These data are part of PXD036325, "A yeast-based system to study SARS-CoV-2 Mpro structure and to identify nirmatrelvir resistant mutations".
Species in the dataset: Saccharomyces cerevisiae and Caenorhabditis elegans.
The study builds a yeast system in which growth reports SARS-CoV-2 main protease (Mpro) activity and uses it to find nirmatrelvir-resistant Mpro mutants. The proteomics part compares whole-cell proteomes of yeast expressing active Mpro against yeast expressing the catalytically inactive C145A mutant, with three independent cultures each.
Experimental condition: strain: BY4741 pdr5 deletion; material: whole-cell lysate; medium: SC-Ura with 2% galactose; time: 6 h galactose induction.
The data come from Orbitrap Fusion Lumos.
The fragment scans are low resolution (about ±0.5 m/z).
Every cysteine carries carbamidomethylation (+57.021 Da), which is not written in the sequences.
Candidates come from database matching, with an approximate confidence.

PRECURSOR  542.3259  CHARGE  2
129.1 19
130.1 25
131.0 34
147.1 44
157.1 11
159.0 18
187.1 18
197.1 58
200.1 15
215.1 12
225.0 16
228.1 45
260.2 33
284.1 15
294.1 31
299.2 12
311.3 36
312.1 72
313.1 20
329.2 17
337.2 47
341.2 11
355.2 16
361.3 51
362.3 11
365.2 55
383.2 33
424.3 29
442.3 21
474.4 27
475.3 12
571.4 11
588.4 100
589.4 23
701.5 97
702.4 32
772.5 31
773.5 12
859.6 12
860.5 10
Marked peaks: 129.1 (y1-H2O) | 130.1 (y1-NH3) | 147.1 (y1) | 197.1 (a2) | 225.0 (b2) | 260.2 (y2) | 284.1 (a3) | 294.1 (b3-H2O) | 312.1 (b3) | 355.2 (a4) | 361.3 (y3) | 362.3 (y3 13C) | 365.2 (b4-H2O) | 383.2 (b4) | 474.4 (y4) | 571.4 (y5-NH3) | 588.4 (y5) | 589.4 (y5 13C) | 701.5 (y6) | 702.4 (y6 13C) | 772.5 (y7) | 773.5 (y7 13C) | 859.6 (y8)
Sequences that fit: {"(-nh3)-QLSALNITIK": 0.99}
Elemental formula: C49H86N12O15
Precursor error: +3.4 ppm
Matched intensity: 69%
Residues the ladder does not order: Q1-L2